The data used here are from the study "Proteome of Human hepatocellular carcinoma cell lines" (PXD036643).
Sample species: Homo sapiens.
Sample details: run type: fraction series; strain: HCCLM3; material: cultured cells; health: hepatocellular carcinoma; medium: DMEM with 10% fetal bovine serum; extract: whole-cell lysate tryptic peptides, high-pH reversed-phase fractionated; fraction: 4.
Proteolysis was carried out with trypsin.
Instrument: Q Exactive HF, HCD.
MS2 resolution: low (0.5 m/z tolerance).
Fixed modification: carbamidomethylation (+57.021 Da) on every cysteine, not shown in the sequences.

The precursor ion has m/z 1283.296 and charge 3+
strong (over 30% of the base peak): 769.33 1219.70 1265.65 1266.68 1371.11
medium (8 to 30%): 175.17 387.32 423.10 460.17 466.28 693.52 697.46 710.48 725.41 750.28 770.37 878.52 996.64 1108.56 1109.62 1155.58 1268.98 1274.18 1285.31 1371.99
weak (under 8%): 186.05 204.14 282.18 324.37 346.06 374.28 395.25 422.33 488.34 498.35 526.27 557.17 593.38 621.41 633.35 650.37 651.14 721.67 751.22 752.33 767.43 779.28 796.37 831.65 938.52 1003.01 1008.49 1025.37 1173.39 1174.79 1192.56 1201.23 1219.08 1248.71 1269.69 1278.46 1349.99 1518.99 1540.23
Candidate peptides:
1. TSDRPPDPLEPPSLPAERPGPPTPAAAHSIPYNSCR - good
Modified residues: only the fixed ones; Formula: C167H259N49O54S; Backbone bonds with an ion: 8 of 35; Protein: Mitochondrial antiviral-signaling protein (MAVS, Q7Z434); Residues: 99-134; Organism: Homo sapiens; Observed mass: 3846.866 Da
Fragment annotation: 175.17 = y1, 422.33 = y3, 796.37 = y6, 996.64 = y8, 1371.11 = y26^2+, 1540.23 = y29^2+, 460.17 = b4, 557.17 = b5, 769.33 = b7, 1108.56 = b10, 779.28 = y6-NH3, 752.33 = b7-NH3, 770.37 = b7 isotope, 1109.62 = b10 isotope